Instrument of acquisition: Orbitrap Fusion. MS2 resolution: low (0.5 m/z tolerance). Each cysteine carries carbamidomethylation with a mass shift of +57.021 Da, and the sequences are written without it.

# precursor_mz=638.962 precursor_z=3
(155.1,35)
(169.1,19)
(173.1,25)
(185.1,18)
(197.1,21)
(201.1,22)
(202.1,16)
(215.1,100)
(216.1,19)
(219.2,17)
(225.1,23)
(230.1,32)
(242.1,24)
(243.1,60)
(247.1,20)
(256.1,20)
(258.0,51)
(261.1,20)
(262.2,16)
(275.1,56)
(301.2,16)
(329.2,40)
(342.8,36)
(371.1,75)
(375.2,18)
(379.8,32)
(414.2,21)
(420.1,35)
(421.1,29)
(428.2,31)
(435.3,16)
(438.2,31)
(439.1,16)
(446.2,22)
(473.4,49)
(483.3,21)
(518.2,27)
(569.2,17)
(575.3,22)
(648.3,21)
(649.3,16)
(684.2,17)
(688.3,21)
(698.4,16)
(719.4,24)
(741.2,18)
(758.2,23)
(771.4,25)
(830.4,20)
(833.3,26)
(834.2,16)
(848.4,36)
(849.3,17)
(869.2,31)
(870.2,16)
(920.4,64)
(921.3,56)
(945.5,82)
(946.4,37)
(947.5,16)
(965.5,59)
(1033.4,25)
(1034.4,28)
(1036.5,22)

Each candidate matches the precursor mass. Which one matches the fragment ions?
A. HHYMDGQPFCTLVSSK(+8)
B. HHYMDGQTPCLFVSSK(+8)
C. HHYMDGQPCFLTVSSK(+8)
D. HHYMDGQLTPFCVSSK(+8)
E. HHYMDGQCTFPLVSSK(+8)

HHYMDGQTPCLFVSSK(+8), candidate B. Matches (b and y ions) = 16 for A, 20 for B, 16 for C, 15 for D and 15 for E.

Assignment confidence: very high, 99%
Peak labels: 155.1 = y1; 242.1 = y2; 329.2 = y3; 428.2 = y4; 575.3 = y5; 688.3 = y6; 848.4 = y7; 945.5 = y8; 473.4 = y8 2+; 275.1 = b2; 438.2 = b3; 569.2 = b4; 684.2 = b5; 342.8 = b5 2+; 741.2 = b6; 371.1 = b6 2+; 869.2 = b7; 435.3 = b7 2+; 225.1 = y2-NH3; 830.4 = y7-H2O; 420.1 = b3-H2O; 247.1 = a2; 849.3 = y7 M+1; 870.2 = b7 M+1; 946.4 = y8 M+1